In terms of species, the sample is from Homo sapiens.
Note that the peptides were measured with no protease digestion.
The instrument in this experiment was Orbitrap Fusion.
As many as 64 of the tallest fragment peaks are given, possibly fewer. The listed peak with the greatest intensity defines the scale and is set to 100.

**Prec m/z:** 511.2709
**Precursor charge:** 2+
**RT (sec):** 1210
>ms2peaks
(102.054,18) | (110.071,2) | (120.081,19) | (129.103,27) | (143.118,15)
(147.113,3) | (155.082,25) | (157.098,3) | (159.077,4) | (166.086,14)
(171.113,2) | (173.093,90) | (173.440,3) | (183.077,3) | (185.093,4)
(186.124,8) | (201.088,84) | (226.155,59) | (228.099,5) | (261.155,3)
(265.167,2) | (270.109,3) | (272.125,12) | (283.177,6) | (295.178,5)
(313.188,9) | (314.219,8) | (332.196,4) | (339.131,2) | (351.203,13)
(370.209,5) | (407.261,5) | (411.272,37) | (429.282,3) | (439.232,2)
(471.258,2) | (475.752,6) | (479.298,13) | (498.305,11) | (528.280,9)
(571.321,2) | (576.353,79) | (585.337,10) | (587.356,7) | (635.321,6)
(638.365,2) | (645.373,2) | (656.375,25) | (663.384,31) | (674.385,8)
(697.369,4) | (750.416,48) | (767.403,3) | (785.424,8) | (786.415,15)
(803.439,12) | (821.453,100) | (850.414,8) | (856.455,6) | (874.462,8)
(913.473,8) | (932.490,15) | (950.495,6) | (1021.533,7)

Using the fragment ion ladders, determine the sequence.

A precursor at m/z 511.2709 with charge 2+ means a neutral mass of 1020.527 Da.

Here is the y series, read from the C-terminus and starting from water plus a proton (19.018):
y1 166.086: +147.068 = F
y3 351.203: +185.117 = a gap, perhaps G + K
y4 479.298: +128.095 = K
y5 576.353: +97.055 = P
y6 663.384: +87.031 = S
y7 750.416: +87.032 = S
y8 821.453: +71.037 = A
y9 950.495: +129.042 = E
Final y -> MH+: 71.04 = A

b ions, from the N-terminus, starting at a proton (1.007):
b2 201.088: +200.081 = a gap, perhaps A + E, or C + P
b3 272.125: +71.037 = A
b ion 856.455: +584.330 = residues not identified by this step
Delta (MH+ - H2O - last b): 147.07 = F

What the steps support is AEASSPK[185.117 Da]F; they leave the rest open.

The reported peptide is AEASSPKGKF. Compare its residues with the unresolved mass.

GK accounts for the 185.117 gap (calc. 185.116).
The peptide's calculated mass is 1020.524 Da.

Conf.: 99%
Fragment ions: {"102.05": "imm E", "120.08": "imm F", "157.10": "SP-CO internal", "159.08": "AS internal", "166.09": "y1", "173.09": "a2", "183.08": "b2-H2O", "185.09": "SP internal", "186.12": "KG internal", "201.09": "b2", "226.16": "PK internal", "272.13": "b3", "283.18": "PKG internal", "295.18": "SPK-H2O internal", "313.19": "SPK internal", "314.22": "KGK internal", "332.20": "y6++", "351.20": "y3", "370.21": "SPKG internal", "411.27": "PKGK internal", "475.75": "y9++", "479.30": "y4", "576.35": "y5", "645.37": "y6-H2O", "663.38": "y6", "750.42": "y7", "803.44": "y8-H2O", "821.45": "y8", "856.46": "b9", "932.49": "y9-H2O", "950.50": "y9", "1021.53": "parent"}